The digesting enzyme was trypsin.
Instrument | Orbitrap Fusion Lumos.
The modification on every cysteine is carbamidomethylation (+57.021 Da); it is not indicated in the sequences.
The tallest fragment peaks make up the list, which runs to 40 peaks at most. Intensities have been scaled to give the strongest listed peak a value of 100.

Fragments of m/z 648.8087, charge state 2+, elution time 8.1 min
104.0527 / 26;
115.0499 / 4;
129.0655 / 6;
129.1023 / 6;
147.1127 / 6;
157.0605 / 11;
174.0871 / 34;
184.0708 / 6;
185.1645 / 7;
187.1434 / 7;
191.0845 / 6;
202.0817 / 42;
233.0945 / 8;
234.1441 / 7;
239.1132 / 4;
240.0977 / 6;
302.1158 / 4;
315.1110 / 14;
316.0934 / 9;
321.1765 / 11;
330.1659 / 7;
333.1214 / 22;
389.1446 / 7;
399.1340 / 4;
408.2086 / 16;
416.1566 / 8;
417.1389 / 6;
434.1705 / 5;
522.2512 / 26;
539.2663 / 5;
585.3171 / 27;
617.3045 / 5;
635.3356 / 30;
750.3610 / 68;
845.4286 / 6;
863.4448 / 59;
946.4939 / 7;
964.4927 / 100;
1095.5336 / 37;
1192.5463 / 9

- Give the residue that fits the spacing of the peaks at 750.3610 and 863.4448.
  Between the peaks lies a gap of 113.0838, matching leucine or isoleucine (L/I), for which the residue mass is 113.0841.

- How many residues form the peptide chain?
  A total of 12 residues.

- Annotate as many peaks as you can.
  104.0527: imm. M
129.1023: y1-18
147.1127: y1
174.0871: a2
184.0708: b2-18
202.0817: b2
233.0945: int. MT
234.1441: y2
315.1110: b3-18
316.0934: b3-17
321.1765: y3
330.1659: int. TLD
333.1214: b3
408.2086: y4
416.1566: b4-18
417.1389: b4-17
434.1705: b4
522.2512: y5
539.2663: y10-18^2
635.3356: y6
750.3610: y7
845.4286: y8-18
863.4448: y8
964.4927: y9
1095.5336: y10

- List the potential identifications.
  NSMTLDLNSSSK - 99%

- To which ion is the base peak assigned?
  The signal at m/z 964.4927 is annotated y9: the last 9 residues (TLDLNSSSK), charge 1+.

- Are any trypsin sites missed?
  Count: 0.